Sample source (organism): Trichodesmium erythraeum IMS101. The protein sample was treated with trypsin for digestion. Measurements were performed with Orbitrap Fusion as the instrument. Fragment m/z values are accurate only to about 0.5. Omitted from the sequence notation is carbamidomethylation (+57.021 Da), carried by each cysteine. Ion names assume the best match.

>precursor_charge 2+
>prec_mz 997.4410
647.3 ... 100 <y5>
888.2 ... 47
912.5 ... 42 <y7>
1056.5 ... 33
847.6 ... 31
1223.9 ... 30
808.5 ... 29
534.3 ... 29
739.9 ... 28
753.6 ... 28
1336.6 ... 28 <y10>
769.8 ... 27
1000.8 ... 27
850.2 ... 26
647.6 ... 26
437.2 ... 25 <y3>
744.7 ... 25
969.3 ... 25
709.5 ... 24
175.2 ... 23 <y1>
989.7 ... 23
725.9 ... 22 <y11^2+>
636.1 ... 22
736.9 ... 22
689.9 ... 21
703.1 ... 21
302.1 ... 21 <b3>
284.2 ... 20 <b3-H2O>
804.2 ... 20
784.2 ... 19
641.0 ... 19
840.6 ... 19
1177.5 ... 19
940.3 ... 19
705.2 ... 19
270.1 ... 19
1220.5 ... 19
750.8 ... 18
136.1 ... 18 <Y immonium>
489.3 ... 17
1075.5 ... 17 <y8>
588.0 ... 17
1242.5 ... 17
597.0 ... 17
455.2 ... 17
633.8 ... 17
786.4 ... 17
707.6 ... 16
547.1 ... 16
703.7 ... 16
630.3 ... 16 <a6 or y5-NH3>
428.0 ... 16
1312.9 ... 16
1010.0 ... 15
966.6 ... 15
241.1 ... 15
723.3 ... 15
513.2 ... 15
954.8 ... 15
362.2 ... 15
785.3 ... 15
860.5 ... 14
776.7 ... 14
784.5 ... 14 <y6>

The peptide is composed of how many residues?
Length: 16 residues.

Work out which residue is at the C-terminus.
Arginine, i.e. R.

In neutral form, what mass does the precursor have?
In daltons, 1992.867, from (m/z − 1.00728) × 2.

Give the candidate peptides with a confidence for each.
GEDLENCTYQHPLFDR
Probability correct: 99%

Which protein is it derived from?
Isoleucine--tRNA ligase (ileS, Q10YK7), residues 307 to 322.